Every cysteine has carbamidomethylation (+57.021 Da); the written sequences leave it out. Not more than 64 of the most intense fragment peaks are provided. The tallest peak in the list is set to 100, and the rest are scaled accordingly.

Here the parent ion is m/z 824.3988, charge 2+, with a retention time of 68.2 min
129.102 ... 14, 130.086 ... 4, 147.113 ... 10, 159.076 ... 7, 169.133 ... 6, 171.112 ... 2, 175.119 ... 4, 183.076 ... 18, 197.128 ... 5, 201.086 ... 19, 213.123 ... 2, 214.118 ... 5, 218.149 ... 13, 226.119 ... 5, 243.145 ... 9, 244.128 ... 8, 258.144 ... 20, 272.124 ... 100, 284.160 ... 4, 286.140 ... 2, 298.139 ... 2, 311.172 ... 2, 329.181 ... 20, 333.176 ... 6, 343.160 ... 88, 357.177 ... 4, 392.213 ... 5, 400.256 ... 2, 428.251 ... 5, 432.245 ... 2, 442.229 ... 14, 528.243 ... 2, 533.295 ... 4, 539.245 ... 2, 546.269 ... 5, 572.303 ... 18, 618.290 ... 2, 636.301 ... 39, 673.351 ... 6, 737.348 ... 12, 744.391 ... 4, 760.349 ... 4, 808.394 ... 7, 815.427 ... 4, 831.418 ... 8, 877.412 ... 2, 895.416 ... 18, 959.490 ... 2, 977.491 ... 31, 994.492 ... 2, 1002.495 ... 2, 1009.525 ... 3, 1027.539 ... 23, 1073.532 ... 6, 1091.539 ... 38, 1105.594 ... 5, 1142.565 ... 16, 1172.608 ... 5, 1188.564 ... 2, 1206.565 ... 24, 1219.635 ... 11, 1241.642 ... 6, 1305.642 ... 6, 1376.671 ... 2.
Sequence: (ac)-SAAAVDPVSATPM(ox)TGSK 99%
Mods: acetylation on the N-terminus and oxidation on M13
Formula: C68H114N18O27S
Monoisotopic mass: 1646.7822 Da
Precursor error: +0.5 ppm
Backbone bonds with an ion: 12 of 16
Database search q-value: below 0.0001
Protein's organism: Mus musculus
Observed mass: 1646.783 Da
Residues the ladder does not order: S1-A2, S9-A10, T14-S16
Fragment assignments: y1 147.113 | y4 392.213 | y5 539.245 | y6 636.301 | y7 737.348 | y9 895.416 | y10 994.492 | y11 1091.539 | y11^2+ 546.269 | y12 1206.565 | y13 1305.642 | y14 1376.671 | b2 201.086 | b3 272.124 | b4 343.160 | b5 442.229 | y1-H2O 129.102 | y1-NH3 130.086 | y6-CH4SO 572.303 | y6-H2O 618.290 | y7-CH4SO 673.351 | y8-CH4SO 744.391 | y9-CH4SO 831.418 | y9-H2O 877.412 | y11-CH4SO 1027.539 | y11-H2O 1073.532 | y12-CH4SO 1142.565 | y12-H2O 1188.564 | y13-CH4SO 1241.642 | b2-H2O 183.076 | a3 244.128 | internal PV-CO 169.133 | internal AV 171.112 | internal PV 197.128 | internal AAA 214.118 | internal PVS 284.160 | internal AVD 286.140 | internal AAVD 357.177
Probably mixed in: TGVAVNKPAEFTVDAK, 2+, precursor 823.94. Ions: b2 159.076 | y2 218.149 | b3 258.144 | b4 329.181 | y3 333.176 | b5 428.251 | y4 432.245 | y5 533.295 | y9 977.491 | y10 1105.594 | y11 1219.635

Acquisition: organism=Mus musculus. The study asks how Anks3 mediates cilia-dependent polycystin signaling in the kidney. Anks3 was immunoprecipitated from primary kidney cell cultures of an inducible Pkd1 conditional mouse line, with (Pkd1 knockout) or without (wild type) in vitro doxycycline induction, three mice each. The Anks3 interactors and phosphorylation changes were compared by label-free proteomics. Sample conditions: strain: Pkd1 flox/flox; Pax8rtTA; TetOCre; material: primary kidney cell culture; extract: anti-Anks3 immunoprecipitate, 75 kDa gel band. The digesting enzyme was trypsin. Spectra were acquired on Q Exactive Plus.